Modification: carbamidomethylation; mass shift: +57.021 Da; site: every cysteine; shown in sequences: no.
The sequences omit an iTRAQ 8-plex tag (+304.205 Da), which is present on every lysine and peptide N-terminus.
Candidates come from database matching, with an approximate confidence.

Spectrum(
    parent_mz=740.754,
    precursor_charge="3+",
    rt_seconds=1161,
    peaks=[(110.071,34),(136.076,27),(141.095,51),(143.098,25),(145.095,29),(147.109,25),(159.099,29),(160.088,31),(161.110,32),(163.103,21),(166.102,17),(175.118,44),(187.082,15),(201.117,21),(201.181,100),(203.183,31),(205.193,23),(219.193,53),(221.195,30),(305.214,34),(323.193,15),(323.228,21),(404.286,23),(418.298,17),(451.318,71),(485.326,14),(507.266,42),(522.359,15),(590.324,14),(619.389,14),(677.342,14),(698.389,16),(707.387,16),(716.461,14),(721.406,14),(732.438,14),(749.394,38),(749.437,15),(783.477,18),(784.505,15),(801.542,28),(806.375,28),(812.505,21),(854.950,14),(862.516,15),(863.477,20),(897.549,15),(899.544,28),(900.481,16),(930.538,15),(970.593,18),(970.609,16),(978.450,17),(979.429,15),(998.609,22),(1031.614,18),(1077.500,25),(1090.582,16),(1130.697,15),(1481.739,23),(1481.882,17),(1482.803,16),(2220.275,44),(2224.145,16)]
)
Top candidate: SDLEIVEVTEPPKR
Reliability: good, 90%
PTMs: only the fixed ones
Elemental formula: C84[13C]14H166N24[15N]2O31
Intensity explained: 14%
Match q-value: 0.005
Order not shown by the fragments: S1-D2, L3-E4, I5-E7, T9-K13
Marked peaks:
175.118 → y_1
305.214 → tag ion
507.266 → b_2
749.394 → b_4
784.505 → y_4-NH3
1031.614 → y_6
1090.582 → b_7
1130.697 → y_7

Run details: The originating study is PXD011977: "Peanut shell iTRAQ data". Sample origin: Arachis hypogaea. Sample conditions: run type: fraction series; material: shell; extract: high-pH reversed-phase peptide fraction; itraq channels: mixed treatment conditions. The peptides come from proteins digested with trypsin. Mass spectrometer: TripleTOF 5600.